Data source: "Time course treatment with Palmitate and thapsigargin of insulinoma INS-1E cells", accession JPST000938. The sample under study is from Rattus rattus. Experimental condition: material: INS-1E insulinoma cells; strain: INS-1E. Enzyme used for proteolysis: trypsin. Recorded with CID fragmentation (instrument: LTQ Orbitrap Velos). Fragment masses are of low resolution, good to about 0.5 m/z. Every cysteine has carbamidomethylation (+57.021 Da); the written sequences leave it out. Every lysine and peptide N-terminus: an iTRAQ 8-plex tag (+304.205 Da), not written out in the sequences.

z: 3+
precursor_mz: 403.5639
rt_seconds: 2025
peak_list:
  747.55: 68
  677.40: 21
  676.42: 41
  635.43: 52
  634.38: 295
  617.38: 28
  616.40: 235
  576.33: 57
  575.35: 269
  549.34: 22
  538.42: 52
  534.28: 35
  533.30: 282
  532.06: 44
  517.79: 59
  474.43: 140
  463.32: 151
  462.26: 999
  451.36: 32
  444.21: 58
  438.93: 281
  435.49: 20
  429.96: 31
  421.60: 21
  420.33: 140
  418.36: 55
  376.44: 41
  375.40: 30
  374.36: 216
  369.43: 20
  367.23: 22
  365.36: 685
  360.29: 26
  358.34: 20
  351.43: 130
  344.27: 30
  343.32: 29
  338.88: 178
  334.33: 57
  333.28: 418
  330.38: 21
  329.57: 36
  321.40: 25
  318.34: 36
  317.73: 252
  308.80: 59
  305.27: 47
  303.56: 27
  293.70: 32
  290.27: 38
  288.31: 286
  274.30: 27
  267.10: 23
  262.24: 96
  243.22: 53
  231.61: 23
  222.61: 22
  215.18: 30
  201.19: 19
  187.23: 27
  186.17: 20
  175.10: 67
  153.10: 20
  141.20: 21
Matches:
1. DITLEASR (confidence 0.99)
Monoisotopic mass: 1207.6715 Da; Precursor error: -1.4 ppm; Matched intensity: 79%; Cleavages seen: 7 of 7; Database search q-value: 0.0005
Interpreted peaks: 175.10 (y1), 262.24 (y2), 288.31 (y5^2), 317.73 (b3^2), 333.28 (y3), 338.88 (y6^2), 365.36 (b4-18^2), 374.36 (b4^2), 420.33 (b1), 438.93 (b5^2), 462.26 (y4), 463.32 (y4 M+1), 474.43 (b6^2), 533.30 (b2), 534.28 (b2 M+1), 575.35 (y5), 576.33 (y5 M+1), 616.40 (b3-18), 617.38 (b3-18 M+1), 634.38 (b3), 635.43 (b3 M+1), 676.42 (y6), 677.40 (y6 M+1), 747.55 (b4)